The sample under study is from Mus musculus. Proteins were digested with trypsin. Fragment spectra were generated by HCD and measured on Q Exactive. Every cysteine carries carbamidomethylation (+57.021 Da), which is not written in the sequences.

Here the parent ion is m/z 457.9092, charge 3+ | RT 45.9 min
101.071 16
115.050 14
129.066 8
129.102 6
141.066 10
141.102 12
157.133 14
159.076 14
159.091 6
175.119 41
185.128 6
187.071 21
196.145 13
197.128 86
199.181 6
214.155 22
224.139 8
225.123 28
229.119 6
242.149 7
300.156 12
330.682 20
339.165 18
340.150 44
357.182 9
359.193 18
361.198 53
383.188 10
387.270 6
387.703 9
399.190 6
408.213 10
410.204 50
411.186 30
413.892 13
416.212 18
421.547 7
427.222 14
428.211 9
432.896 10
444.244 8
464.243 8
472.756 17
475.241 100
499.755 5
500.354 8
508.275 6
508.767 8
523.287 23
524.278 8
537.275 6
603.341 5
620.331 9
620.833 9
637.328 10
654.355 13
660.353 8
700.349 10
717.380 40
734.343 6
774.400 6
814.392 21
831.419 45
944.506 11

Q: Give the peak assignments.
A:
- 175.119: y1
- 361.198: y2
- 475.241: y3
- 717.380: y4
- 359.193: y4^2
- 831.419: y5
- 416.212: y5^2
- 944.506: y6
- 472.756: y6^2
- 508.275: y7^2
- 242.149: b2
- 428.211: b4
- 700.349: y4-NH3
- 814.392: y5-NH3
- 464.243: y6-NH3^2
- 499.755: y7-NH3^2
- 224.139: b2-H2O
- 225.123: b2-NH3
- 339.165: b3-H2O
- 340.150: b3-NH3
- 410.204: b4-H2O
- 411.186: b4-NH3
- 523.287: b5-H2O
- 637.328: b6-H2O
- 101.071: a1
- 214.155: a2
- 157.133: AL-CO internal
- 159.076: DA-CO internal
- 185.128: AL internal
- 187.071: DA internal
- 229.119: LD internal
- 300.156: LDA internal
- 159.091: immonium W

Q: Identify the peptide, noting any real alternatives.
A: QLDALNK[+114.0429]NWR [99%]

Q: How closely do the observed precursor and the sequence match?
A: The calculated value is m/z 457.9091, and the resulting error is +0.2 ppm.

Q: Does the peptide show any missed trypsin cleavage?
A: Zero missed sites.

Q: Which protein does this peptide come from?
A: Aldo-keto reductase family 1 member A1 (Akr1a1, Q9JII6), residues 288 to 297.